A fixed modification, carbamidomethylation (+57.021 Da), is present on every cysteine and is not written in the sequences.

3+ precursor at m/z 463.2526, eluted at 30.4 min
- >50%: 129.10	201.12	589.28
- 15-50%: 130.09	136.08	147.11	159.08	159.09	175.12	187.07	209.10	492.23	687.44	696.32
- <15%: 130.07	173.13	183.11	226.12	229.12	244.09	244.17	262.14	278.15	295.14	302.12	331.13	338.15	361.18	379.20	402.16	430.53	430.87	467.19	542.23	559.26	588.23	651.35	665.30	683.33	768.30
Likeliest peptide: DAASNEIPTLTKK
Confidence in the match: 0.90
Next best: none close
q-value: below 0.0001
Peak annotations: 129.10: y1-H2O | 130.09: y1-NH3 | 147.11: y1 | 159.08: a2 | 187.07: b2 | 588.23: b6 | 687.44: y6
Likely interfering peptide: KEWDLKPMADR [z=3] - 175.12: y1 | 361.18: y3 | 492.23: y4 | 559.26: b4 | 589.28: y5

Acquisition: Sample source (organism): Mus musculus. Recorded for this sample: strain: C57; material: sensorimotor cortex homogenate; treatment: alpha-synuclein preformed fibrils; time: 3 months post-injection; extract: phosphopeptide enrichment (PolyMAC). Proteins were subjected to digestion with trypsin. The fragmentation method was HCD, and the measurements were made on Orbitrap Fusion Lumos.